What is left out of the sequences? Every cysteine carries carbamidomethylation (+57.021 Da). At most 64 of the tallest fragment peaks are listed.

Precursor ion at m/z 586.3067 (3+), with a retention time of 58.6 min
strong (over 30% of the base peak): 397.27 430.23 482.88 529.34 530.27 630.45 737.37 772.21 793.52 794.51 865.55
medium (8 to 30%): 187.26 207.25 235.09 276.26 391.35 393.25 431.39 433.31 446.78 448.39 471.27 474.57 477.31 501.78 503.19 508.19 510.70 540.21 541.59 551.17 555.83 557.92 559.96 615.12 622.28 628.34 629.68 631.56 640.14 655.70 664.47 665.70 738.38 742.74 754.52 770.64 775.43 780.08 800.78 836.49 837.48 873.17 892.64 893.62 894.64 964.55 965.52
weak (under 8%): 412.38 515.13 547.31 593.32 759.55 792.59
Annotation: [(430.23, "y3 +PWK"), (529.34, "y4 +V"), (630.45, "y5 +T"), (793.52, "y6 +Y"), (397.27, "y6²⁺"), (892.64, "y7 +V"), (446.78, "y7²⁺"), (510.70, "y8²⁺ +Q"), (503.19, "b4"), (737.37, "b6 +SF"), (865.55, "b7 +Q"), (433.31, "b7²⁺"), (964.55, "b8 +V"), (482.88, "b8²⁺"), (615.12, "b10²⁺ +YT"), (664.47, "b11²⁺ +V"), (412.38, "y3-H2O"), (775.43, "y6-H2O"), (431.39, "y3 isotope"), (631.56, "y5 isotope"), (738.38, "b6 isotope"), (794.51, "y6 isotope"), (893.62, "y7 isotope"), (965.52, "b8 isotope")]
Putative peptide: KTLCSFQVYTVPWK (firm)
Modified residues: only the fixed ones
Formula: C83H125N19O21S
Calculated mass: 1755.9018 Da
Matched intensity: 57%
Bond coverage: 7 of 13
Order not shown by the fragments: K1-C4, S5-F6, P12-K14

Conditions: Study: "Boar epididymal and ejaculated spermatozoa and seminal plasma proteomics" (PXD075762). The sample was obtained from Sus scrofa domesticus. Conditions of this sample: strain: Pietrain; material: epididymal spermatozoa; health: mature fertile; fraction: gel band 18; extract: SDS extraction, SDS-PAGE in-gel tryptic digest. The digest was prepared with trypsin. The measurements used LTQ Orbitrap Velos as the mass spectrometer and CID for fragmentation. Fragment m/z values are accurate only to about 0.5.